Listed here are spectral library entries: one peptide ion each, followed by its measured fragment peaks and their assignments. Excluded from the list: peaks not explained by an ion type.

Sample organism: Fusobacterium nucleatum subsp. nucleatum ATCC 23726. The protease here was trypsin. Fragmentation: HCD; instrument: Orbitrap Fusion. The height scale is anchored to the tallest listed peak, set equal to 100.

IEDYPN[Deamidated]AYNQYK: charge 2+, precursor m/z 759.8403
129.102	26	y1-H2O
136.076	50	Imm-Y
147.113	20	y1
215.139	70	a2
243.134	62	b2
284.125	22	internal-PN[Deamidated]A
310.177	13	y2
358.162	100	b3
406.173	12	internal-YNQ
421.209	15	y3-NH3
438.236	11	y3
447.188	12	internal-YPN[Deamidated]A
499.734	15	y8^2
535.252	10	y4-NH3
552.279	31	y4
561.233	13	internal-PN[Deamidated]AYN
689.292	16	internal-PN[Deamidated]AYNQ
715.343	17	y5
786.380	30	y6
901.406	21	y7
981.434	14	y8-NH3
998.460	82	y8
Confidence: 99%

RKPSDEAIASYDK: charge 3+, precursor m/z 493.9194
129.102	100	y1-H2O
130.086	44	y1-NH3
136.076	26	Imm-Y
147.113	69	y1
262.140	19	y2
392.702	10	b7^2
425.205	10	y3
512.237	20	y4
567.289	12	b5-NH3
583.274	22	y5
584.318	17	b5
685.366	11	a6
696.359	12	y6
713.360	11	b6
784.396	19	b7
Confidence: 99%

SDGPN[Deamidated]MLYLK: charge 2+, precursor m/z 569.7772
129.102	59	y1-H2O
130.086	51	y1-NH3
136.076	22	Imm-Y
147.113	100	y1
175.071	14	a2
203.067	15	b2
242.187	13	y2-H2O
260.197	92	y2
423.261	13	y3
440.236	12	y7^2
536.345	8	y4
782.414	19	y6
Confidence: 95%

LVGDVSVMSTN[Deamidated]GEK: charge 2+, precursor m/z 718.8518
129.102	39	y1-H2O
130.086	10	y1-NH3
147.113	18	y1
185.165	100	a2
213.160	32	b2
217.082	6	internal-TN[Deamidated]
258.145	6	y2-H2O
272.125	27	internal-VGD
276.156	8	y2
333.178	30	y3
385.210	17	b4
448.205	35	y4
549.253	20	y5
618.274	7	y6-H2O
636.287	33	y6
767.326	33	y7
866.396	21	y8
953.427	35	y9
1052.495	11	y10
1224.545	30	y12
Confidence: 99%